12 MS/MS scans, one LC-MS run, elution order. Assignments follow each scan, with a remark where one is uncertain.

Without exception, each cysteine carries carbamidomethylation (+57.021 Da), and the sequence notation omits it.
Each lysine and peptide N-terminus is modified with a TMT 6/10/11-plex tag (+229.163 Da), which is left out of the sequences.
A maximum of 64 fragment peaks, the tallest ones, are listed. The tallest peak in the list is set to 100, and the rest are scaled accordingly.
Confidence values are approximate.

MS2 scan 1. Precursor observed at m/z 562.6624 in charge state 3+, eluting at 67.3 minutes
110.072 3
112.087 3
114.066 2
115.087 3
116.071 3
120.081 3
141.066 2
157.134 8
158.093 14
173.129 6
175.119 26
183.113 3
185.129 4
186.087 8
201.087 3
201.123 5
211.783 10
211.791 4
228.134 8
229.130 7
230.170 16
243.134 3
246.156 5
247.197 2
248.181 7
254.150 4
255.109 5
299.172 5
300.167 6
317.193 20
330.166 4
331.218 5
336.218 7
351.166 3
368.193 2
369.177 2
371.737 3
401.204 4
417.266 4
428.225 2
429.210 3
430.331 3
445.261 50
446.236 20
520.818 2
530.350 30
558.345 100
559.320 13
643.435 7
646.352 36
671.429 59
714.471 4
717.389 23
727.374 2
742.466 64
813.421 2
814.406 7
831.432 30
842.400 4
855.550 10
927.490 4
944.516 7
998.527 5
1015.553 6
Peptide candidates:
* TNLLALNASIEAAR (0.50)
* TNLLAINASIEAAR (0.50)
These differ only by I and L, which have the same mass.
Peak annotations (best match):
175.119 → y1
246.156 → y2
317.193 → y3
446.236 → y4
559.320 → y5
646.352 → y6
717.389 → y7
831.432 → y8
944.516 → y9
1015.553 → y10
331.218 → b1
445.261 → b2
558.345 → b3
671.429 → b4
742.466 → b5
855.550 → b6
158.093 → y1-NH3
229.130 → y2-NH3
300.167 → y3-NH3
428.225 → y4-H2O
429.210 → y4-NH3
813.421 → y8-H2O
814.406 → y8-NH3
927.490 → y9-NH3
998.527 → y10-NH3
417.266 → a2
530.350 → a3
643.435 → a4
714.471 → a5
157.134 → LA-CO internal
173.129 → SI-CO internal
183.113 → SI-H2O internal
185.129 → LA internal
186.087 → NA internal
201.087 → EA internal
201.123 → SI internal
228.134 → NL internal
243.134 → IE internal
299.172 → ALN internal
330.166 → SIE internal
401.204 → ASIE internal
112.087 → immonium R-NH3
230.170 → intact tag

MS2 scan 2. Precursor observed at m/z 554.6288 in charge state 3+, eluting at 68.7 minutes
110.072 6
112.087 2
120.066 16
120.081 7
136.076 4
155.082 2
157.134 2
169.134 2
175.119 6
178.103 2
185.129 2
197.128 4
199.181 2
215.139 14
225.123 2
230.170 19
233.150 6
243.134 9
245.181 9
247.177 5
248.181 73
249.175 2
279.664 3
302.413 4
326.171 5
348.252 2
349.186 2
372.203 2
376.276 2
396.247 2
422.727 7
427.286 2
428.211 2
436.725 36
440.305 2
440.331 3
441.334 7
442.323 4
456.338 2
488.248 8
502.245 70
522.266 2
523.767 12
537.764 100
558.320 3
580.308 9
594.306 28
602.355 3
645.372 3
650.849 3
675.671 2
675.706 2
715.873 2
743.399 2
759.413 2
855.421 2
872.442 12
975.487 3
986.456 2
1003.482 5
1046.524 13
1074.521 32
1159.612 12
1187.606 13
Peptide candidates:
* RGDNAEMAIIELT (0.99)
Elemental formula: C67[13C]4H121N18[15N]O24S; Share of listed intensity explained: 66%; From protein: Large ribosomal subunit protein bL17 (rplQ, Q31L31)
Peak annotations:
120.066 → y1
233.150 → y2
558.320 → b3
279.664 → b3(2+)
743.399 → b5
372.203 → b5(2+)
872.442 → b6
436.725 → b6(2+)
1003.482 → b7
502.245 → b7(2+)
1074.521 → b8
537.764 → b8(2+)
1187.606 → b9
594.306 → b9(2+)
650.849 → b10(2+)
215.139 → y2-H2O
855.421 → b6-NH3
428.211 → b6-NH3(2+)
986.456 → b7-NH3
975.487 → a7
1046.524 → a8
1159.612 → a9
157.134 → AI-CO internal
185.129 → AI internal
225.123 → IE-H2O internal
243.134 → IE internal
112.087 → immonium R-NH3
230.170 → intact tag

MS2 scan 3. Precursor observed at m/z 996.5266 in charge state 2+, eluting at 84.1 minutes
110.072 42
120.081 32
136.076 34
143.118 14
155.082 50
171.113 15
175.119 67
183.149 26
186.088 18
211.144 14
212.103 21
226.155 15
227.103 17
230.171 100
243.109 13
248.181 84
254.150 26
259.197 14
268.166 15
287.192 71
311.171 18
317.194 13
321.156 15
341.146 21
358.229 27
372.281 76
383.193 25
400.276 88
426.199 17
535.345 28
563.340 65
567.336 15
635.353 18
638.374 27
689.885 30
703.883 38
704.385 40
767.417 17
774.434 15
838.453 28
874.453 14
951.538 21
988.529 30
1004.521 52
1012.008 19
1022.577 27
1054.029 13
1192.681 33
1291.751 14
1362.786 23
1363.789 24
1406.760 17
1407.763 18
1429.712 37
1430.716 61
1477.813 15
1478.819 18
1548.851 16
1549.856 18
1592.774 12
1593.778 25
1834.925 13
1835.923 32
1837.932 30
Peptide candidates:
* GIYPNVDFYSGLVYR (0.90)
Elemental formula: C92[13C]4H139N20[15N]O25; Share of listed intensity explained: 44%
Peak annotations:
175.119 → y1
1004.521 → y8
1429.712 → y12
1592.774 → y13
287.192 → b1
400.276 → b2
563.340 → b3
774.434 → b5
988.529 → b7
321.156 → y2-NH3
259.197 → a1
372.281 → a2
535.345 → a3
311.171 → PNV internal
426.199 → PNVD internal
120.081 → immonium F
136.076 → immonium Y
230.171 → intact tag
1430.716 → y12 iso1

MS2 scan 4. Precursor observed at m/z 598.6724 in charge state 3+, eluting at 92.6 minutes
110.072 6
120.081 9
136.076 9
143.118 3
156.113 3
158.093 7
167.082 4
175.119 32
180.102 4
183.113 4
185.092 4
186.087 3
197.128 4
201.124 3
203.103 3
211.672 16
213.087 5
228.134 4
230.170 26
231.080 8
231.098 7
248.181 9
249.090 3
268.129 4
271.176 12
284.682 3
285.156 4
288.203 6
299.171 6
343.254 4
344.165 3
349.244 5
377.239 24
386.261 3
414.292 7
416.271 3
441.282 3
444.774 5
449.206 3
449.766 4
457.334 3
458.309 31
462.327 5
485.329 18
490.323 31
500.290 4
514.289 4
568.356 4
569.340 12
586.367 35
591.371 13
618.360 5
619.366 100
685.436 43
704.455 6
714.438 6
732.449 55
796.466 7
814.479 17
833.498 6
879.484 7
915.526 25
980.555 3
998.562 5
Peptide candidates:
* FLELM(+15.99)TEVQGLLR (0.99)
Elemental formula: C78[13C]4H137N18[15N]O23S; Share of listed intensity explained: 79%
Peak annotations:
175.119 → y1
288.203 → y2
458.309 → y4
586.367 → y5
685.436 → y6
814.479 → y7
915.526 → y8
377.239 → b1
490.323 → b2
619.366 → b3
732.449 → b4
879.484 → b5
158.093 → y1-NH3
271.176 → y2-NH3
441.282 → y4-NH3
569.340 → y5-NH3
796.466 → y7-H2O
998.562 → y9-CH4SO
714.438 → b4-H2O
349.244 → a1
462.327 → a2
591.371 → a3
704.455 → a4
186.087 → QG internal
203.103 → TE-CO internal
213.087 → TE-H2O internal
228.134 → VQ internal
231.080 → M(+15.99)T-H2O internal
231.098 → TE internal
249.090 → M(+15.99)T internal
285.156 → VQG internal
299.171 → QGL internal
120.081 → immonium F
230.170 → intact tag

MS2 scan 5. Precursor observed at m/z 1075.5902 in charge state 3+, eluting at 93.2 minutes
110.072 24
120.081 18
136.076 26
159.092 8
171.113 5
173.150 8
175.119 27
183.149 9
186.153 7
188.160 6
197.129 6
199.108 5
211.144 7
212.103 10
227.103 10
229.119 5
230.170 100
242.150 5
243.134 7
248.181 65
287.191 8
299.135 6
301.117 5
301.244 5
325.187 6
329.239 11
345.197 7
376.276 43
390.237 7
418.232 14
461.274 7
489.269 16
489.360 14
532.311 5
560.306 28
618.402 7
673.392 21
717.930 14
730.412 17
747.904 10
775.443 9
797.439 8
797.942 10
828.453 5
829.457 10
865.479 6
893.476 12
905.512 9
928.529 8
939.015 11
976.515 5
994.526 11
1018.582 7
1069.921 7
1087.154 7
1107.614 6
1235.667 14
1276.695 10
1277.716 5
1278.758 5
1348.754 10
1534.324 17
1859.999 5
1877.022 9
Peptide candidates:
* GMAALGYTLQLPTEDRFLLSAEELK (0.99)
Elemental formula: C140[13C]8H240N32[15N]2O43S; Share of listed intensity explained: 63%
Peak annotations:
376.276 → y1
489.360 → y2
618.402 → y3
905.512 → y6
1278.758 → y9
717.930 → y10(2+)
775.443 → y11(2+)
1877.022 → y14
939.015 → y14(2+)
1276.695 → y20(2+)
287.191 → b1
418.232 → b2
489.269 → b3
560.306 → b4
673.392 → b5
730.412 → b6
893.476 → b7
994.526 → b8
1107.614 → b9
1235.667 → b10
1348.754 → b11
1859.999 → y14-NH3
976.515 → b8-H2O
390.237 → a2
461.274 → a3
532.311 → a4
865.479 → a7
1069.921 → precursor-NH3(3+)
171.113 → LG internal
183.149 → LP-CO internal
199.108 → PT internal
211.144 → LP internal
242.150 → LQ internal
243.134 → EL internal
120.081 → immonium F
136.076 → immonium Y
230.170 → intact tag

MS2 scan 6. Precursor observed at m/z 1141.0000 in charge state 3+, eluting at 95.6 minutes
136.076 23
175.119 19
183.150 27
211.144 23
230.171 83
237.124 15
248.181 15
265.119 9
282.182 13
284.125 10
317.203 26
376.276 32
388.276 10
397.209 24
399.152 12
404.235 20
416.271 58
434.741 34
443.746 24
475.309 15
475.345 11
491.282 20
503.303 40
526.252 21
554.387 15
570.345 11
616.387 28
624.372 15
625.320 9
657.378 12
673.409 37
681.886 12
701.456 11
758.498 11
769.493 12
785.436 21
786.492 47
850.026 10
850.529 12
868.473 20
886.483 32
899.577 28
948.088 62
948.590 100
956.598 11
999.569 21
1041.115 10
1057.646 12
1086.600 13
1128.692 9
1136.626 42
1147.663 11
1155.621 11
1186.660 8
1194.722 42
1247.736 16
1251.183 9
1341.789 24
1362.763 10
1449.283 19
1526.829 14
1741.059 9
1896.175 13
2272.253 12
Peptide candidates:
* SSVIGLIGTAPDADPVKFPLNTPILIASR (0.99)
Elemental formula: C151[13C]8H264N36[15N]2O44; Share of listed intensity explained: 51%
Peak annotations:
175.119 → y1
769.493 → y7
1194.722 → y11
1341.789 → y12
850.026 → y13(2+)
948.088 → y15(2+)
1041.115 → y17(2+)
317.203 → b1
404.235 → b2
503.303 → b3
616.387 → b4
673.409 → b5
786.492 → b6
899.577 → b7
956.598 → b8
1057.646 → b9
1128.692 → b10
1526.829 → b14
475.309 → a3
758.498 → a6
284.125 → APD internal
399.152 → PDAD internal
554.387 → PVK internal
701.456 → PVKF internal
230.171 → intact tag
850.529 → y13(2+) iso1
948.590 → y15(2+) iso1
Probable second peptide in the scan: SVPGSQTISSVTYEPLADEVPEGATILLDDGRVEMTVVK, 4+, precursor 1141.10. Ions: y1 376.276, b2 416.271, y2 475.345, b4 570.345, b5 657.378, b6 785.436, b7 886.483, b8 999.569, b9 1086.600, y9 1247.736, y10 1362.763, y19 2272.253

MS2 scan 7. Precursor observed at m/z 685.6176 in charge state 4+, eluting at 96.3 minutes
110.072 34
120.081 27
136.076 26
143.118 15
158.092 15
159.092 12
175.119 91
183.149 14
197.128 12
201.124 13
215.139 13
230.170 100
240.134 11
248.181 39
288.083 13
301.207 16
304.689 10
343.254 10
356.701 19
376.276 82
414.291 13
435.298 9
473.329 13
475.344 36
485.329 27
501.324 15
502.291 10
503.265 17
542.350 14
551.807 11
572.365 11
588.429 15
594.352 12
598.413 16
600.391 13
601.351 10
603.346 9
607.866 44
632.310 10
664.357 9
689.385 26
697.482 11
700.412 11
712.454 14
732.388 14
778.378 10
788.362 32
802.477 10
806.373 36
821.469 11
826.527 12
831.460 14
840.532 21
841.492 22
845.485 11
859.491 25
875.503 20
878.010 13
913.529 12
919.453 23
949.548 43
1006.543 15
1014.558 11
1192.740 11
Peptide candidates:
* GTDESSIVDSSLTLVMDGDLVK (0.90)
Elemental formula: C111[13C]8H201N25[15N]2O43S; Share of listed intensity explained: 31%
Peak annotations:
376.276 → y1
475.344 → y2
588.429 → y3
875.503 → y6
1006.543 → y7
503.265 → b3
632.310 → b4
806.373 → b6
919.453 → b7
788.362 → b6-H2O
778.378 → a6
288.083 → DGD internal
230.170 → intact tag

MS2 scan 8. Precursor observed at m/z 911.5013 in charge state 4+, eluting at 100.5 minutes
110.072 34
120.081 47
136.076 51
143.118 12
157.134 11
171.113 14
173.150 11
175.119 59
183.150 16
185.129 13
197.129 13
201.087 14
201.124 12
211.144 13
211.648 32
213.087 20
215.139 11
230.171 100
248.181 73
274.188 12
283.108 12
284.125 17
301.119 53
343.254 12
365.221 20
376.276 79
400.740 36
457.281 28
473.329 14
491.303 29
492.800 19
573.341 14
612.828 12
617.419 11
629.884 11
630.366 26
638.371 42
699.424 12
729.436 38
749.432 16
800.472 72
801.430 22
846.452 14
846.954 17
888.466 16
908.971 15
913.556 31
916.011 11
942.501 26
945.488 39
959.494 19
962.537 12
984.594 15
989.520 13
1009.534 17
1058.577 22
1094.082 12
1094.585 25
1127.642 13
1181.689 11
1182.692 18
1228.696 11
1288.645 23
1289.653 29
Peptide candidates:
* AETVVALAETEIGLVTGENLFEINAHCKR (0.90)
Elemental formula: C154[13C]8H266N40[15N]2O50S; Share of listed intensity explained: 32%; From protein: SynR (synR, Q31KD0)
Peak annotations:
175.119 → y1
1127.642 → y7
908.971 → y13(2+)
959.494 → y14(2+)
1094.082 → y17(2+)
630.366 → b4
729.436 → b5
800.472 → b6
913.556 → b7
984.594 → b8
110.072 → immonium H
120.081 → immonium F
230.171 → intact tag
1094.585 → y17(2+) iso1

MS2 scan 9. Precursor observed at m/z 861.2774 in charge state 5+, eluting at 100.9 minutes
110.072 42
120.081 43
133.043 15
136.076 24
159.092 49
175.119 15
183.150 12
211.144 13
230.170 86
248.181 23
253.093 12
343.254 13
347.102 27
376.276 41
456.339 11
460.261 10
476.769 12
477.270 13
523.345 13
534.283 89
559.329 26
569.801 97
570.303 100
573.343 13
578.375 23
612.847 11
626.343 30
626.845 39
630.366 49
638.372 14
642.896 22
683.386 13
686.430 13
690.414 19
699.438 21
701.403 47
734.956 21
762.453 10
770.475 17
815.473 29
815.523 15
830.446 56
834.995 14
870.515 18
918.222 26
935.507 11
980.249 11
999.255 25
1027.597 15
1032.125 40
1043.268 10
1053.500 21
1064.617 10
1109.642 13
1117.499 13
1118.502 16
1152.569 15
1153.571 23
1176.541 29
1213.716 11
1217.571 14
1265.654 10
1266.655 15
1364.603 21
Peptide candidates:
* ETVAAECADMGWGQFKPLLAEAAIEALRPIQTK (0.99)
Elemental formula: C184[13C]12H316N45[15N]3O55S2; Share of listed intensity explained: 48%
Peak annotations:
376.276 → y1
815.523 → y5
578.375 → y8(2+)
642.896 → y9(2+)
699.438 → y10(2+)
734.956 → y11(2+)
770.475 → y12(2+)
834.995 → y13(2+)
870.515 → y14(2+)
1032.125 → y17(2+)
918.222 → y21(3+)
980.249 → y22(3+)
999.255 → y23(3+)
460.261 → b2
559.329 → b3
630.366 → b4
701.403 → b5
830.446 → b6
1176.541 → b9
1364.603 → b11
683.386 → b5-H2O
347.102 → CAD internal
690.414 → GQFK internal
120.081 → immonium F
133.043 → immonium C(cam)
159.092 → immonium W
230.170 → intact tag
Probable second peptide in the scan: EITLEHDALLVFDEVM(+15.99)TGFR, 3+, precursor 860.78. Ions: y1 175.119, b3 573.343, b4 686.430, b5 815.473, y9 1117.499

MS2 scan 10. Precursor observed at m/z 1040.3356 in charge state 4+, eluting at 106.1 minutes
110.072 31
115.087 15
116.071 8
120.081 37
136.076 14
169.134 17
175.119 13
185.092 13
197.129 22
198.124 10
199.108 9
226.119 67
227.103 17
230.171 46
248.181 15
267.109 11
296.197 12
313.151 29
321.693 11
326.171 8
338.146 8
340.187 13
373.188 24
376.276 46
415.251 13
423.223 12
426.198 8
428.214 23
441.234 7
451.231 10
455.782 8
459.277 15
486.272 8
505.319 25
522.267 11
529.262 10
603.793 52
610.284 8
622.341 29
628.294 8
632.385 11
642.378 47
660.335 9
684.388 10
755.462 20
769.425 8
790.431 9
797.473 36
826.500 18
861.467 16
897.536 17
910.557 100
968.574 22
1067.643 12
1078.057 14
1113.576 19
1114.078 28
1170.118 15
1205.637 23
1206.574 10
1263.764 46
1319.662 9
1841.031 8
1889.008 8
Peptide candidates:
* TQYPAACNAIETLLIHEAIAPQFLPVVAAALHEK (0.90)
Elemental formula: C185[13C]8H307N45[15N]2O52S; Share of listed intensity explained: 64%; From protein: Gamma-glutamyl phosphate reductase (proA, Q31KX4)
Peak annotations:
376.276 → y1
505.319 → y2
642.378 → y3
321.693 → y3(2+)
755.462 → y4
826.500 → y5
897.536 → y6
968.574 → y7
1067.643 → y8
1263.764 → y10
632.385 → y10(2+)
459.277 → b2
622.341 → b3
790.431 → b5
861.467 → b6
1206.574 → b9
1319.662 → b10
1889.008 → b15
1078.057 → b17(2+)
1113.576 → b18(2+)
1170.118 → b19(2+)
1205.637 → b20(2+)
169.134 → PV-CO internal
197.129 → PV internal
198.124 → PQ-CO internal
226.119 → PQ internal
267.109 → HE internal
296.197 → PVV internal
338.146 → HEA internal
373.188 → PQF internal
428.214 → NAIE internal
451.231 → IHEA internal
486.272 → PQFL internal
110.072 → immonium H
120.081 → immonium F
136.076 → immonium Y
230.171 → intact tag
1114.078 → b18(2+) iso1

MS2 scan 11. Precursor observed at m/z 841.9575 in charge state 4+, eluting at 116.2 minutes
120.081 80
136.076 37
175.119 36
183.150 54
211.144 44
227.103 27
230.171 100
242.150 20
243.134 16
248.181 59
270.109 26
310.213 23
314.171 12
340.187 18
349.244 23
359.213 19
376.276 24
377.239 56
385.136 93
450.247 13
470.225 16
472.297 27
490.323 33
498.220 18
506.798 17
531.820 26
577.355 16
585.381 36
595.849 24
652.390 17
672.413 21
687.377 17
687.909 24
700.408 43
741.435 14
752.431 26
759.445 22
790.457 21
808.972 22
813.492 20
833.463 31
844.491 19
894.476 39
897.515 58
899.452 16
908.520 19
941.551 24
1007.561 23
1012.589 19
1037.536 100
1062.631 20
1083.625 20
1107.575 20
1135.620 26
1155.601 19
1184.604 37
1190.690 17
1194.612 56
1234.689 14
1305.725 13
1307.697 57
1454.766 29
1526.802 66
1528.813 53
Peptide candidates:
* LLEDIQAAM(+15.99)EGLLEPELVEEPLGQVEVR (0.90)
Elemental formula: C145[13C]4H247N34[15N]O50S; Share of listed intensity explained: 20%
Peak annotations:
175.119 → y1
687.377 → y6
897.515 → y8
1155.601 → y10
585.381 → b3
700.408 → b4
813.492 → b5
941.551 → b6
1012.589 → b7
1083.625 → b8
672.413 → a4
230.171 → intact tag

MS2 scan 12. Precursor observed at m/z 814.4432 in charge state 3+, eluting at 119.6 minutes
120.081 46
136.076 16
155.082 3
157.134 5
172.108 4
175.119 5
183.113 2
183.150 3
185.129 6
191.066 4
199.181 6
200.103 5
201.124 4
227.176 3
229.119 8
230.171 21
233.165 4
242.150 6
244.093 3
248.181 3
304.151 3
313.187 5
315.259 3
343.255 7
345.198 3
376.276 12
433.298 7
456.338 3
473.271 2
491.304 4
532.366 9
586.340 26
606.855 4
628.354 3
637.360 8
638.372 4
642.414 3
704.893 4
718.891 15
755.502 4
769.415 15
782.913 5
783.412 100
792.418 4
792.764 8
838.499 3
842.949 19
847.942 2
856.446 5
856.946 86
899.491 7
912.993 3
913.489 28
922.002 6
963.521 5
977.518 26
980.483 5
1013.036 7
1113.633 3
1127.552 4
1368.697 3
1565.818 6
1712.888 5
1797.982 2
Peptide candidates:
* IQDLRPFSSYEFIQALLDG (0.90)
Elemental formula: C110[13C]4H174N25[15N]O33; Share of listed intensity explained: 73%; From protein: Signal recognition particle receptor FtsY (ftsY, Q31KB7)
Peak annotations:
191.066 → y2
304.151 → y3
343.255 → b1
586.340 → b3
637.360 → b9(2+)
718.891 → b10(2+)
1565.818 → b11
783.412 → b11(2+)
1712.888 → b12
856.946 → b12(2+)
913.489 → b13(2+)
977.518 → b14(2+)
1013.036 → b15(2+)
838.499 → b5-NH3
628.354 → b9-H2O(2+)
847.942 → b12-H2O(2+)
315.259 → a1
157.134 → AL-CO internal
172.108 → QA-CO internal
185.129 → AL internal
199.181 → LL-CO internal
200.103 → QA internal
201.124 → DL-CO internal
227.176 → LL internal
229.119 → DL internal
242.150 → IQ internal
244.093 → QD internal
313.187 → IQA internal
120.081 → immonium F
136.076 → immonium Y
230.171 → intact tag

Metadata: The analysed material came from Synechococcus elongatus PCC 7942 = FACHB-805. The study installs and optimizes an orthogonal degron system for inducible, controlled protein degradation in the cyanobacterium Synechococcus elongatus PCC 7942. Proteome-wide effects were assessed by TMT-labelled quantitative proteomics comparing uninduced cultures with cultures induced for 2 h and 4 h, three replicates each, all multiplexed in one run. Experimental condition: strain: PCC 7942; method: TMT labelling, nanoLC-MS/MS Q Exactive HF-X, HCD DDA; mixed conditions: uninduced, 2 h induced, 4 h induced degron system (3 replicates each). The proteins underwent trypsin digestion.